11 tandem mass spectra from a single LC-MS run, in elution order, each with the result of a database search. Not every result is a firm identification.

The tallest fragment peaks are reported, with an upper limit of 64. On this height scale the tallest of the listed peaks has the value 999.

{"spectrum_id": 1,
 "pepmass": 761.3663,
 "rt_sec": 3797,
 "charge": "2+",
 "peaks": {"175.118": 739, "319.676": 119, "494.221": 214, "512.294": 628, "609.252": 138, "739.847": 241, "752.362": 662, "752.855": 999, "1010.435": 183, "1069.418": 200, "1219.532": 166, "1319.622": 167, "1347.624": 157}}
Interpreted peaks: 175.118 = y1 | 512.294 = y4 | 494.221 = b5 | 1010.435 = b10 | 1347.624 = b13 | 1219.532 = y11-17 | 609.252 = b12-17^2+ | 1319.622 = a13 | 752.362 = precursor-18^2+ | 752.855 = precursor-17^2+
Suggested sequence: ATLGEVSNSEHSLR with a sodium ion in place of a proton (+21.982 Da); the site is not settled, 35%

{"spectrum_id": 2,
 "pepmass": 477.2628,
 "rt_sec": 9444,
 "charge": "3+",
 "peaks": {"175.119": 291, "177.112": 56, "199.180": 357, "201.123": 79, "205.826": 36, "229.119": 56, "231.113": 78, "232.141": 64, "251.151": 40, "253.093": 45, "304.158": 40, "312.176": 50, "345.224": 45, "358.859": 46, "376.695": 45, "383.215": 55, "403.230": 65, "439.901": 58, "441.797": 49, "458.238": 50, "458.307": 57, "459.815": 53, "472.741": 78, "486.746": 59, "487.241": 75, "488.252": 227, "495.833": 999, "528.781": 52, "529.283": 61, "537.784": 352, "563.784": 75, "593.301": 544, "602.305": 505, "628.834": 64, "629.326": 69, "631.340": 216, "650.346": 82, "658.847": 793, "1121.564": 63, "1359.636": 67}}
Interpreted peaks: 175.119 = y1 | 232.141 = y2 | 345.224 = y3 | 458.307 = y4 | 488.252 = y9^2+ | 537.784 = y10^2+ | 358.859 = y10^3+ | 602.305 = y11^2+ | 658.847 = y12^2+ | 528.781 = y10-18^2+ | 593.301 = y11-18^2+ | 199.180 = a2 | 201.123 = internal EV-28 | 229.119 = internal EV | 529.283 = y10-18^2+ iso1
Suggested sequence: ILEVPVGPELLGR with a calcium ion in place of two protons (+37.947 Da); the site is not settled, 90%

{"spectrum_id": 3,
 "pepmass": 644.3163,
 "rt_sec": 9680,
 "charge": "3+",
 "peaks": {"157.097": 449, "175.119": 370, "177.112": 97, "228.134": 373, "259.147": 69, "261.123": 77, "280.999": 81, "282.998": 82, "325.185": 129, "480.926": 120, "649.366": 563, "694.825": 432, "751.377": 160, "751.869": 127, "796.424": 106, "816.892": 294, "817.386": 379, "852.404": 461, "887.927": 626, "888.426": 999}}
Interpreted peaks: 175.119 = y1 | 649.366 = y5 | 325.185 = y5^2+ | 796.424 = y6 | 694.825 = y11^2+ | 751.377 = y12^2+ | 816.892 = y13^2+ | 852.404 = y14^2+ | 887.927 = y15^2+ | 157.097 = b2 | 228.134 = b3 | 261.123 = internal PY | 888.426 = y15^2+ iso1
Suggested sequence: GVAAMLPTQDEFPYTIR plus a sodium ion in place of a proton (+21.982 Da), site not determined, 90%

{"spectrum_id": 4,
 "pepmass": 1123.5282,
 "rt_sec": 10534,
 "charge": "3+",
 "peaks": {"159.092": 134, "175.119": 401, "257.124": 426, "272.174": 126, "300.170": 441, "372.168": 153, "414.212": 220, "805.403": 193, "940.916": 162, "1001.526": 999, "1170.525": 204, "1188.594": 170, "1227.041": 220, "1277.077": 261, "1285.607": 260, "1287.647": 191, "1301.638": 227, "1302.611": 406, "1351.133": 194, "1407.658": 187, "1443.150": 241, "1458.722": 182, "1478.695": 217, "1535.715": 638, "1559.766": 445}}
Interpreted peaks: 175.119 = y1 | 805.403 = y7 | 1001.526 = y9 | 1301.638 = y12 | 940.916 = y18^2+ | 1170.525 = y22^2+ | 1227.041 = y23^2+ | 300.170 = b2 | 414.212 = b3 | 272.174 = a2 | 257.124 = internal NAA | 372.168 = internal WNA | 159.092 = immonium W
Suggested sequence: IWNAANFVIENTDGQDTGVNGEPVELSSVDR plus a sodium ion in place of a proton (+21.982 Da), site not determined, 40%

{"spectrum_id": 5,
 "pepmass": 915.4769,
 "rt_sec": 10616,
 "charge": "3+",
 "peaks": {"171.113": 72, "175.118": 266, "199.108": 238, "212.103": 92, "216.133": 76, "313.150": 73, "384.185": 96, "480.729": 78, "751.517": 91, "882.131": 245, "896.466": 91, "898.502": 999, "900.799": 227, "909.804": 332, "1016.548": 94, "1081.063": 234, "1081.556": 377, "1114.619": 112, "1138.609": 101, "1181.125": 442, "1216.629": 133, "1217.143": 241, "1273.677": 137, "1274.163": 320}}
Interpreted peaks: 175.118 = y1 | 898.502 = y8 | 1081.063 = y19^2+ | 1181.125 = y21^2+ | 1216.629 = y22^2+ | 1273.677 = y23^2+ | 199.108 = b2 | 313.150 = b3 | 384.185 = b4 | 171.113 = a2 | 909.804 = precursor-17^3+ | 212.103 = internal PN | 216.133 = internal SK | 1081.556 = y19^2+ iso1
Suggested sequence: TPNASIEQLLQQASQSKPEEAALLR plus a sodium ion in place of a proton (+21.982 Da), site not determined, 40%

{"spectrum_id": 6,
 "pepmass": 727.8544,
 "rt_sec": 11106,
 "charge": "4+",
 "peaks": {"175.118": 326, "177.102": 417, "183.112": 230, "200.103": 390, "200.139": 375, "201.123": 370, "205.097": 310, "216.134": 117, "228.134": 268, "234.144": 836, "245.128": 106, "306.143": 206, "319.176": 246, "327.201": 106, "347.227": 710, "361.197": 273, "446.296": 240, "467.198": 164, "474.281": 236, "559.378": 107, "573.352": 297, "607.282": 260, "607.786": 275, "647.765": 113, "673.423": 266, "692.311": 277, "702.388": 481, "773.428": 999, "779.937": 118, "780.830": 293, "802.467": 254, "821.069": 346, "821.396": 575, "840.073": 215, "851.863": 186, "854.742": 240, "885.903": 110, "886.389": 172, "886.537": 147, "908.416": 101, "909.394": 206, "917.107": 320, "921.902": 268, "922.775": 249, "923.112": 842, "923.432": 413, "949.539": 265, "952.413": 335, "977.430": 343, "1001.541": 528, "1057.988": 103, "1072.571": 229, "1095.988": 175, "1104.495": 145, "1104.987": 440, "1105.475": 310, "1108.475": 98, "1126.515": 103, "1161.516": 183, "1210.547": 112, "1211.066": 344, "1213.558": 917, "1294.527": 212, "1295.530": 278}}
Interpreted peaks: 234.144 = y2 | 347.227 = y3 | 446.296 = y4 | 559.378 = y5 | 673.423 = y6 | 802.467 = y7 | 949.539 = y8 | 821.069 = y22^3+ | 854.742 = y23^3+ | 922.775 = y25^3+ | 200.103 = b3 | 851.863 = b16^2+ | 216.134 = y2-18 | 921.902 = b18-18^2+ | 306.143 = internal GFT | 327.201 = internal NLV | 821.396 = y22^3+ iso1
Suggested sequence: AAGFTPLAHGSQPWQDGTVFENLVLSK with a calcium ion in place of two protons (+37.947 Da); the site is not settled, 40%

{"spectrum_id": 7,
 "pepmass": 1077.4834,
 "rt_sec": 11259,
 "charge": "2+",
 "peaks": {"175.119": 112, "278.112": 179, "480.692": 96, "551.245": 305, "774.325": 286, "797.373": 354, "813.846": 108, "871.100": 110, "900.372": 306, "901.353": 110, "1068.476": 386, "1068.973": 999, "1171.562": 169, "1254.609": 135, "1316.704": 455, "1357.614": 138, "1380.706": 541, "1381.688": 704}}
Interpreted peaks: 175.119 = y1 | 797.373 = y6 | 1254.609 = y10 | 551.245 = b5 | 900.372 = b8 | 1357.614 = b12 | 1068.476 = precursor-18^2+ | 1068.973 = precursor-17^2+
Suggested sequence: QTIADAYDQLTDC[Carbamidomethyl]FPFAR, carrying a sodium ion in place of a proton (+21.982 Da) at an undetermined site, 40%

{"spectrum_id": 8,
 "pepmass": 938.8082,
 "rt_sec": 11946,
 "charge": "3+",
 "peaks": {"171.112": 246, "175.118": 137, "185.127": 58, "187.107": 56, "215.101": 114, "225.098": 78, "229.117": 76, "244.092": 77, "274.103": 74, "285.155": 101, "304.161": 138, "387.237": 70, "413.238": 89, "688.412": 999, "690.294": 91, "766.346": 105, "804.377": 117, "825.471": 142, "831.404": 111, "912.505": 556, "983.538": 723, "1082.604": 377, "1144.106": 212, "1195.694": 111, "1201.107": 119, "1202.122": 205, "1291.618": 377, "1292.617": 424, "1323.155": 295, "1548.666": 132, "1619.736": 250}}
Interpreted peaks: 175.118 = y1 | 688.412 = y6 | 825.471 = y7 | 413.238 = y7^2+ | 912.505 = y8 | 983.538 = y9 | 1082.604 = y10 | 1195.694 = y11 | 1201.107 = y22^2+ | 171.112 = b2 | 285.155 = b3 | 1548.666 = b14 | 185.127 = internal AL | 225.098 = internal SH | 229.117 = internal VE | 244.092 = internal NE
Suggested sequence: AVNEDGTLTYSFVEALVASHPGFIVR with a sodium ion in place of a proton (+21.982 Da); the site is not settled, 40%

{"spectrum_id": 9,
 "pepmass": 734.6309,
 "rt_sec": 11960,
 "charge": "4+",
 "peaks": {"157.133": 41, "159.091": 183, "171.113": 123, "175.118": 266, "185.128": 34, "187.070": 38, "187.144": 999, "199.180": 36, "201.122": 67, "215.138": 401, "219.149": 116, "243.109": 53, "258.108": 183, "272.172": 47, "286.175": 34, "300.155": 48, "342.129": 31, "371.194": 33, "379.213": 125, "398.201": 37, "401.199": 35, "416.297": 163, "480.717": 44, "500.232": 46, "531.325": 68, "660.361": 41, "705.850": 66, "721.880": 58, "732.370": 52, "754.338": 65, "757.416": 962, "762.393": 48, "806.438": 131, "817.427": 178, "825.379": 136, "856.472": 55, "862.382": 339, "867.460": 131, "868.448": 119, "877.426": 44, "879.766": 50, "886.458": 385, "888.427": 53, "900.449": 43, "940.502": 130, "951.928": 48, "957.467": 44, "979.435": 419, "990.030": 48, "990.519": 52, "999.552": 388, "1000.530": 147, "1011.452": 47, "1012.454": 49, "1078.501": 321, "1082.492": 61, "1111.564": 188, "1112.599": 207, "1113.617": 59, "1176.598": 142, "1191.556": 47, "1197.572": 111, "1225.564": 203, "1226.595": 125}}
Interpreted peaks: no ion series assigned
Suggested sequence: none found

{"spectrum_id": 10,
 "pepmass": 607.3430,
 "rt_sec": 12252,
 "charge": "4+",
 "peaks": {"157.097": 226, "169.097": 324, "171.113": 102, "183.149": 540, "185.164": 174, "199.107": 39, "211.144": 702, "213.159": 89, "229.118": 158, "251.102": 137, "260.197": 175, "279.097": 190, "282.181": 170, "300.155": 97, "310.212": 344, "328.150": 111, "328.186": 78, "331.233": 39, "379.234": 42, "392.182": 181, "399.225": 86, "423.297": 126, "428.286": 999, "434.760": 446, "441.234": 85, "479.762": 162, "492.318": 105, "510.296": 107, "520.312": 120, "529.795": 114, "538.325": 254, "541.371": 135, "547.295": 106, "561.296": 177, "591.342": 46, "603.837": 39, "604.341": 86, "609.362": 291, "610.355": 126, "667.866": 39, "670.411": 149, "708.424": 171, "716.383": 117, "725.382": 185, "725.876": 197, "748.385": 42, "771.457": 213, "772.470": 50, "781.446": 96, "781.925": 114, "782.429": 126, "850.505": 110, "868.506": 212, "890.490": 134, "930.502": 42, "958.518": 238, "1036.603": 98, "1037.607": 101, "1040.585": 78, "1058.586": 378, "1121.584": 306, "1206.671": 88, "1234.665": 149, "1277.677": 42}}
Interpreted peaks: 260.197 = y2 | 331.233 = y3 | 428.286 = y4 | 541.371 = y5 | 670.411 = y6 | 771.457 = y7 | 868.506 = y8 | 434.760 = y8^2+ | 1036.603 = y10 | 725.382 = y13^2+ | 781.925 = y14^2+ | 157.097 = b2 | 1277.677 = b12 | 850.505 = y8-18 | 510.296 = y10-17^2+ | 716.383 = y13-18^2+ | 282.181 = internal LPA | 300.155 = internal LDA | 310.212 = internal VPL | 328.150 = internal PTE | 328.186 = internal VLD | 379.234 = internal LPAP | 399.225 = internal VLDA | 423.297 = internal PLVL | 441.234 = internal PTEI | 538.325 = internal PLVLD | 609.362 = internal PLVLDA | 782.429 = y14^2+ iso1 | 1037.607 = y10 iso1
Suggested sequence: GVPLVLDAVIDYLPAPTEIPAIK + a sodium ion in place of a proton (+21.982 Da) (site open), 90%

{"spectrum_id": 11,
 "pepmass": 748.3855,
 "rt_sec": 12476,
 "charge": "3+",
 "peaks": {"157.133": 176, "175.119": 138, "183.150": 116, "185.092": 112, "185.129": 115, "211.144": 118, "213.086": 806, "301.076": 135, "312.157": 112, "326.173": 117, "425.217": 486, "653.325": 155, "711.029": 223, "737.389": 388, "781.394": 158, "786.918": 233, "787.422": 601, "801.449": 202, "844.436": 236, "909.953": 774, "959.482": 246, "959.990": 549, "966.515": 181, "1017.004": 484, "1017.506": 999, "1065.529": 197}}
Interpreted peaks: no ion series assigned
Suggested sequence: no peptide assigned

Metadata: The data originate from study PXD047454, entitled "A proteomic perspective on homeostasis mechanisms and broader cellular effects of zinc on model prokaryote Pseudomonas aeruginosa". In terms of species, the sample is from Pseudomonas aeruginosa PAO1. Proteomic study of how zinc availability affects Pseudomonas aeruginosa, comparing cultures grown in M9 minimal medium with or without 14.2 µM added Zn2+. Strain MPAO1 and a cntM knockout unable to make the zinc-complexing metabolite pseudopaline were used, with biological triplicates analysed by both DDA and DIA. Conditions of this sample: material: cells; medium: M9 minimal medium; time: 16 h (mid-log phase). The protease here was trypsin. Measurements were performed with Q Exactive as the instrument.